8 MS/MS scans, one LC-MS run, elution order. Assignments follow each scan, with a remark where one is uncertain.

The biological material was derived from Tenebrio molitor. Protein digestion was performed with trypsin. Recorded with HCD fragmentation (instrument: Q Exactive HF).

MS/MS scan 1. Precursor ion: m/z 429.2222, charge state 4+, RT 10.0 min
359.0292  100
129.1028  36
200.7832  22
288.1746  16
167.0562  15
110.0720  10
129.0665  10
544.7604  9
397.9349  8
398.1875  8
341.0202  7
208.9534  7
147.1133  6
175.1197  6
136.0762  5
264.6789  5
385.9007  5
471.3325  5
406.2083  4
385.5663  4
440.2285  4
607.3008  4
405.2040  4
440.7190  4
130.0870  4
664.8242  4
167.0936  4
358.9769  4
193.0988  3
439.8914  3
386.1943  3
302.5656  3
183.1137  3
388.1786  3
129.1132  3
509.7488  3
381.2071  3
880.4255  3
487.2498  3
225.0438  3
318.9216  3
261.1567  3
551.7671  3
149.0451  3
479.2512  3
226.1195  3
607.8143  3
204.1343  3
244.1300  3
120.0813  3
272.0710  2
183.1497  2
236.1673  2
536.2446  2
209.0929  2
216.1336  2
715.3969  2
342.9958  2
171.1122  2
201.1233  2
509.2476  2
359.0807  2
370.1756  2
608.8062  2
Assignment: LGSKDPVHPNDH(+57.02)VNK
Estimated confidence: 0.30
Runners-up: LGSKDPVHPND(+57.02)HVNK, probability 0.10
The peaks do not settle the modification site.
Measured neutral mass: 1712.860 Da
Assignments (first sequence): 110.0720 = imm. H, 129.1028 = y1-18, 130.0870 = y1-17, 147.1133 = y1, 171.1122 = b2, 244.1300 = y2-17, 261.1567 = y2, 405.2040 = y10(3+), 440.7190 = y7(2+), 509.2476 = y8(2+), 607.3008 = y10(2+), 664.8242 = y11(2+), 880.4255 = y7

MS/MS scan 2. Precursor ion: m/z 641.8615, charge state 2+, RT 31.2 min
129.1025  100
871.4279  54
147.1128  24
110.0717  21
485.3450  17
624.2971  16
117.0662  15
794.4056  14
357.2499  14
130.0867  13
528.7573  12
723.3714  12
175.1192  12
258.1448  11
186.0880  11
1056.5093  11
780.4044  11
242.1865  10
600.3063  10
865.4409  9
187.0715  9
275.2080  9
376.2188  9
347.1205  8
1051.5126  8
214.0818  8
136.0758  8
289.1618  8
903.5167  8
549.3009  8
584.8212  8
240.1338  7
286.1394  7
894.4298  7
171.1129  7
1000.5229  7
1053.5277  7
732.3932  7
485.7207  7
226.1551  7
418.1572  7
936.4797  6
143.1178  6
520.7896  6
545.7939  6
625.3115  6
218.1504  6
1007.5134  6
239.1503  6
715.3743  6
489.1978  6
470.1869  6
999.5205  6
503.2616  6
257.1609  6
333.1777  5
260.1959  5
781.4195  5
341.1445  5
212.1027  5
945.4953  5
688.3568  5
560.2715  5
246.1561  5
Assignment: LAGHDIESAIKK with an M+1 precursor
Estimated confidence: 0.99
Runners-up: none
Explained intensity: 31%
Taxon: Tenebrio molitor
Measured neutral mass: 1281.708 Da (M+1 peak)
Assignments: 110.0717 = imm. H, 129.1025 = y1-18, 130.0867 = y1-17, 147.1128 = y1, 275.2080 = y2, 520.7896 = y9(2+), 549.3009 = y10(2+), 584.8212 = y11(2+), 894.4298 = b9, 903.5167 = y8, 1007.5134 = b10

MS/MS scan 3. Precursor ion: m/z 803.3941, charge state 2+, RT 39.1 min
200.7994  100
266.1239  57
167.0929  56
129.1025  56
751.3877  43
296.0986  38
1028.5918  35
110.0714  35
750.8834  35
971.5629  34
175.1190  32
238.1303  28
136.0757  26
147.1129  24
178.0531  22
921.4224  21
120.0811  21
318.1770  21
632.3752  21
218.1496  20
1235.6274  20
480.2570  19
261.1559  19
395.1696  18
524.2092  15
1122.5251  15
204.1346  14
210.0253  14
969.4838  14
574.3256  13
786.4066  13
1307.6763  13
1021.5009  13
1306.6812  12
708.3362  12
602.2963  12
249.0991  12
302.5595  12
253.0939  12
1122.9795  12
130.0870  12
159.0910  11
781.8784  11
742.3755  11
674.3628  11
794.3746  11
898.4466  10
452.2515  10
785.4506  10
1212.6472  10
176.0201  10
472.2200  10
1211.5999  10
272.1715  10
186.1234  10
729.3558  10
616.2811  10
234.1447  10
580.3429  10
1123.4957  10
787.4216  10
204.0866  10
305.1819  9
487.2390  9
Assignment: (+43.01)-DHVEIAHNYHLSK
Estimated confidence: 0.70
Runners-up: none
Measured neutral mass: 1604.774 Da
Assignments: 110.0714 = imm. H, 129.1025 = y1-18, 130.0870 = y1-17, 136.0757 = imm. Y, 147.1129 = y1, 234.1447 = y2, 296.0986 = b2, 395.1696 = b3, 524.2092 = b4, 708.3362 = b6, 794.3746 = p-18(2+), 898.4466 = y7, 969.4838 = y8, 1211.5999 = y10

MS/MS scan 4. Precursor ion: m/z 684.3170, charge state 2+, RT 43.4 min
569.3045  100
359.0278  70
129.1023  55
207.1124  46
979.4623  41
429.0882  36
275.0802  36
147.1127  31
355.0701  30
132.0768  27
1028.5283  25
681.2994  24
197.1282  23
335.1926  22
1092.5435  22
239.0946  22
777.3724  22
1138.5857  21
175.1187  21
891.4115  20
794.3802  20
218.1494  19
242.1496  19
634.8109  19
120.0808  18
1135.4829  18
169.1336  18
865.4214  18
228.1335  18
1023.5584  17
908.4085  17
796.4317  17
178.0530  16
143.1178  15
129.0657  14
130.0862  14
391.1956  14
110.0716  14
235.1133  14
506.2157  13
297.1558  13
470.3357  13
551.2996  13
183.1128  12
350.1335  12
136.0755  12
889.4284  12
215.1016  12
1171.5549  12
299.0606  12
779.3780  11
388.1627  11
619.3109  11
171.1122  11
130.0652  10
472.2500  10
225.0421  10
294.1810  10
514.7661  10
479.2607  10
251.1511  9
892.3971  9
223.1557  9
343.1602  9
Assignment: NC(+57.02)INALTC(+57.02)TGSR with an M+1 precursor
Estimated confidence: 0.90
Runners-up: none
Explained intensity: 15%
Taxon: Tenebrio molitor
Measured neutral mass: 1366.619 Da (M+1 peak)
Assignments: 175.1187 = y1, 275.0802 = b2, 388.1627 = b3, 681.2994 = y6, 794.3802 = y7, 865.4214 = y8, 979.4623 = y9, 1092.5435 = y10

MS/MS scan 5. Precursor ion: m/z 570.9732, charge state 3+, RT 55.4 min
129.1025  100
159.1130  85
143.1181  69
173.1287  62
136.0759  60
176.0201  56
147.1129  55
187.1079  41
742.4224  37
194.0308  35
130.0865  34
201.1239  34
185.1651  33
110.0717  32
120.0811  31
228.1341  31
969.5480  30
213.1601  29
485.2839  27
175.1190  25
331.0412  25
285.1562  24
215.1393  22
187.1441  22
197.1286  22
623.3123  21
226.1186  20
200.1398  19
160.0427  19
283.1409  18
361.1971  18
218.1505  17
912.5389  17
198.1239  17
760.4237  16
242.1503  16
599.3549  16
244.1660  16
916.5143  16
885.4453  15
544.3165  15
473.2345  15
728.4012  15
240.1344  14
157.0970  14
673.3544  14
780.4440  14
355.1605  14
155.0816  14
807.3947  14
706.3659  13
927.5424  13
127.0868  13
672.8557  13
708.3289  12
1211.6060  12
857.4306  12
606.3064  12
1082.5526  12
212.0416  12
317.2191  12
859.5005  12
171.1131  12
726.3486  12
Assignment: SVITVEGNTLH(+57.02)EVQK
Estimated confidence: 0.25
Runners-up: SVITVEGNTLHE(+57.02)VQK, probability 0.10
The peaks do not settle the modification site.
Measured neutral mass: 1709.898 Da
Assignments (first sequence): 110.0717 = imm. H, 129.1025 = y1-18, 130.0865 = y1-17, 147.1129 = y1, 159.1130 = a2, 187.1079 = b2, 606.3064 = y10(2+), 706.3659 = y12(2+), 1082.5526 = y9, 1211.6060 = y10

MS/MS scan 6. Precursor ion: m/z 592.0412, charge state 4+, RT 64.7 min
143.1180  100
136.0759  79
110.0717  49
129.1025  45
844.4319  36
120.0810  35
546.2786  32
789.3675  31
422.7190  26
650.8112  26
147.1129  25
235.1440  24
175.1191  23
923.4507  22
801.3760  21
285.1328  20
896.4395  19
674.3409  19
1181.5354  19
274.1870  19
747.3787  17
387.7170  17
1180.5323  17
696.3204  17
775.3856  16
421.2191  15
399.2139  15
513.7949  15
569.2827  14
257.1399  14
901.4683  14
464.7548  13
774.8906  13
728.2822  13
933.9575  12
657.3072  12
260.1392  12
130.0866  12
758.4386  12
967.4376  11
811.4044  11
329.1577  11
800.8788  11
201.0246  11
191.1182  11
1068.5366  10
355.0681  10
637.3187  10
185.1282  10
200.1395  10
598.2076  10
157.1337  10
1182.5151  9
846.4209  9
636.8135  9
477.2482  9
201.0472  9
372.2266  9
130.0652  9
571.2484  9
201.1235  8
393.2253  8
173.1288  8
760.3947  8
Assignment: HFGGVGGTGRPNYYGGLQFSHR with an M+1 precursor
Estimated confidence: 0.99
Runners-up: none
Explained intensity: 41%
Taxon: Tenebrio molitor
Measured neutral mass: 2364.136 Da (M+1 peak)
Assignments: 110.0717 = imm. H, 120.0810 = imm. F, 136.0759 = imm. Y, 175.1191 = y1, 257.1399 = a2, 285.1328 = b2, 329.1577 = y5-17(2+), 399.2139 = y3, 422.7190 = y7(2+), 546.2786 = y4, 569.2827 = b12(2+), 650.8112 = b13(2+), 657.3072 = y5-17, 674.3409 = y5, 789.3675 = b16(2+), 844.4319 = y7, 896.4395 = y16-18(2+), 901.4683 = y8, 933.9575 = y17(2+)

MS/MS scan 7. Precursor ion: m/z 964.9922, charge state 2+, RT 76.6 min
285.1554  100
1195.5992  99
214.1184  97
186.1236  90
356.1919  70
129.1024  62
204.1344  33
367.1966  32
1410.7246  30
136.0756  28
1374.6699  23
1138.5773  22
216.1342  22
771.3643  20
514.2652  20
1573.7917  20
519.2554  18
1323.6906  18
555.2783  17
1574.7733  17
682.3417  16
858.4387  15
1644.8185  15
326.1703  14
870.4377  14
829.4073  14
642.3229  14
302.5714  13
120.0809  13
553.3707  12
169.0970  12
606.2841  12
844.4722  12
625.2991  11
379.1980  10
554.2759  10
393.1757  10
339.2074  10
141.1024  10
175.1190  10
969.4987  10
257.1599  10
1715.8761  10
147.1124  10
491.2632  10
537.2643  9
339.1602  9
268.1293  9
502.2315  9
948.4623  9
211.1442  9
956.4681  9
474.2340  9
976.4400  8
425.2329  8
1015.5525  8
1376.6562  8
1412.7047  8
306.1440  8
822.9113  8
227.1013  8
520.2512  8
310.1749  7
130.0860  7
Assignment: no reliable match
Measured neutral mass: 1927.970 Da

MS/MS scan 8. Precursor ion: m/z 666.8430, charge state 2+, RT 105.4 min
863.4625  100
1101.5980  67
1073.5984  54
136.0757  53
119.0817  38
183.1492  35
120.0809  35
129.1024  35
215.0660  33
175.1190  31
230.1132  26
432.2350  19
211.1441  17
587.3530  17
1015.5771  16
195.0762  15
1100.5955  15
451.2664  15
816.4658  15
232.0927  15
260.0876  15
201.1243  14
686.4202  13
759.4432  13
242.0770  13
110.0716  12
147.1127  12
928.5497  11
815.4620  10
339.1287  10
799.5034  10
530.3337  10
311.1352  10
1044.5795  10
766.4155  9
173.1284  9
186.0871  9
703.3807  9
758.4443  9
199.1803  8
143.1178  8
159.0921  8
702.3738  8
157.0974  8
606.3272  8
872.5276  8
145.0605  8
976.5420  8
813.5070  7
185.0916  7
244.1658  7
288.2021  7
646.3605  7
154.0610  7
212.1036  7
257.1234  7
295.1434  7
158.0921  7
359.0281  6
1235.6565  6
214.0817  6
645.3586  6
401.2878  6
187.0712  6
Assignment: (+57.02)-DSPLPSLDYLR
Estimated confidence: 0.55
Runners-up: D(+57.02)SPLPSLDYLR, probability 0.20
The peaks do not settle the modification site.
Measured neutral mass: 1331.671 Da
Assignments (first sequence): 136.0757 = imm. Y, 145.0605 = a1, 158.0921 = y1-17, 175.1190 = y1, 232.0927 = a2, 242.0770 = b2-18, 260.0876 = b2, 288.2021 = y2, 339.1287 = b3-18, 432.2350 = y7(2+), 451.2664 = y3, 766.4155 = y6, 863.4625 = y7, 976.5420 = y8, 1073.5984 = y9